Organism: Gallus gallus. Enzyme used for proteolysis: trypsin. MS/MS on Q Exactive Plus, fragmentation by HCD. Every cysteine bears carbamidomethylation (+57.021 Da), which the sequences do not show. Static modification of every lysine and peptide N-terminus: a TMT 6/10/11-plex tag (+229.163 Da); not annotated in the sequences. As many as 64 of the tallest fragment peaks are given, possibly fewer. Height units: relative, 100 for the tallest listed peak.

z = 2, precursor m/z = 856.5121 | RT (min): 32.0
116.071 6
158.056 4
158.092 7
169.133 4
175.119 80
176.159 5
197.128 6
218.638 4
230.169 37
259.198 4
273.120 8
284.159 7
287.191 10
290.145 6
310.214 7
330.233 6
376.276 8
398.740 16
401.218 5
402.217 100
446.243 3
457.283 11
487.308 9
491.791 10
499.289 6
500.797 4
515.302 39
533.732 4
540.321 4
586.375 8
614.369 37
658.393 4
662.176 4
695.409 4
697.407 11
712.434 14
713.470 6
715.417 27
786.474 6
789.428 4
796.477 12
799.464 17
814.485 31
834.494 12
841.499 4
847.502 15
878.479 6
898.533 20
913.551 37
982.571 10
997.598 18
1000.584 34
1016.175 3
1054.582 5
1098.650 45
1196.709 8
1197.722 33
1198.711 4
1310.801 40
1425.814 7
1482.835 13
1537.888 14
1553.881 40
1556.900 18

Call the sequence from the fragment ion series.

The precursor is at m/z 856.5121, its charge is 2+, and its neutral mass is 1711.010 Da.

In the y series, reading runs from the C-terminus and begins at water plus a proton (19.018):
y1 175.119: +156.101 = R
y2 290.145: +115.026 = D
y(n) 712.434: +422.289 = an unassigned stretch
y(n) 799.464: +87.030 = S
y(n) 898.533: +99.069 = V
y(n) 997.598: +99.065 = V
y(n) 1098.650: +101.052 = T
y(n) 1197.722: +99.072 = V
y(n) 1310.801: +113.079 = L/I
y(n) 1425.814: +115.013 = D
What is left from the last y ion to MH+: 286.20 = G with the terminal +229.16

b ladder (N-terminus first), start = proton (1.007):
b1 287.191: +286.184 = G with the terminal +229.16
b2 402.217: +115.026 = D
b3 515.302: +113.085 = L/I
b4 614.369: +99.067 = V
b5 715.417: +101.048 = T
b6 814.485: +99.068 = V
b7 913.551: +99.066 = V
b8 1000.584: +87.033 = S
b10 1196.709: +196.125 = tentatively P + V, order unknown
b(n) 1537.888: +341.179 = an unassigned stretch
Beyond the last b ion, up to the whole peptide (MH+, less water): 156.12 = R

b 1196.709 plus y 290.145 differs from the neutral mass plus two protons by 226.17 = maybe L/I + L/I

That gives GDLVTVVS<gap 196.125><gap 226.17>DR; these steps do not settle the rest. L stands for leucine or isoleucine, which have the same mass.

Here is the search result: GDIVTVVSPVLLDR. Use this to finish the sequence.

196.125: PV, 196.121 by calculation
226.17: LL, 226.168 by calculation
Peptide mass: 1711.008 Da (calculated).

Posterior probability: 0.99
Explained peaks: 175.119 is y1; 290.145 is y2; 712.434 is y6; 799.464 is y7; 898.533 is y8; 997.598 is y9; 1098.650 is y10; 1197.722 is y11; 1310.801 is y12; 1425.814 is y13; 287.191 is b1; 402.217 is b2; 515.302 is b3; 614.369 is b4; 715.417 is b5; 814.485 is b6; 913.551 is b7; 1000.584 is b8; 1196.709 is b10; 1537.888 is b13; 158.092 is y1-NH3; 273.120 is y2-NH3; 499.289 is y4-NH3; 695.409 is y6-NH3; 697.407 is b5-H2O; 796.477 is b6-H2O; 982.571 is b8-H2O; 259.198 is a1; 487.308 is a3; 586.375 is a4; 847.502 is precursor-H2O++; 169.133 is int PV-CO; 197.128 is int PV; 284.159 is int VSP; 310.214 is int PVL; 230.169 is intact tag